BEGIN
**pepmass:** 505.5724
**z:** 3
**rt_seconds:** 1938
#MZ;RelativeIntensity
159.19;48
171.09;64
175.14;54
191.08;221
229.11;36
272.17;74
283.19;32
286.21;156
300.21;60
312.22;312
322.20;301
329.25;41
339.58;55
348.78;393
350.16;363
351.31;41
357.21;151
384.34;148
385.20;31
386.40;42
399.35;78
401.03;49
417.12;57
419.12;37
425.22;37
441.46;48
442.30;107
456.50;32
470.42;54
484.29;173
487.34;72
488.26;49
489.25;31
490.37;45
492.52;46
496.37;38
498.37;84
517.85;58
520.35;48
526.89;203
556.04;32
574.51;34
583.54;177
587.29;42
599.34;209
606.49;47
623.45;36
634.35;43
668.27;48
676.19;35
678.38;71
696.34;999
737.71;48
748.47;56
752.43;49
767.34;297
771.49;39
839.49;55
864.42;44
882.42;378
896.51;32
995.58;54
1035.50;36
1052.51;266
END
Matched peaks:
- 175.14: y1
- 312.22: y2
- 484.29: y4
- 599.34: y5
- 300.21: y5(2+)
- 696.34: y6
- 348.78: y6(2+)
- 767.34: y7
- 384.34: y7(2+)
- 882.42: y8
- 995.58: y9
- 498.37: y9(2+)
- 1052.51: y10
- 526.89: y10(2+)
- 583.54: y11(2+)
- 350.16: b2
- 520.35: b4
- 748.47: b6
- 864.42: y8-18
- 1035.50: y10-17
- 322.20: a2
- 159.19: imm. W
- 351.31: b2 isotope
Proposed sequence: YWIGLDAPDGDHR, 99%
PTMs: none | Formula: C68H95N19O21 | Calculated mass: 1513.6950 Da | Matched intensity: 67% | Bond coverage: 10 of 12 | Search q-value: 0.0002 | Measured neutral mass: 1513.695 Da | Stretches of unproven order: Y1-W2, G10-D11

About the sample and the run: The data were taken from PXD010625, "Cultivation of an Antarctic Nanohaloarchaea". Protease: trypsin. MS used: Orbitrap Fusion Lumos. Expect fragment mass errors of up to 0.5 m/z.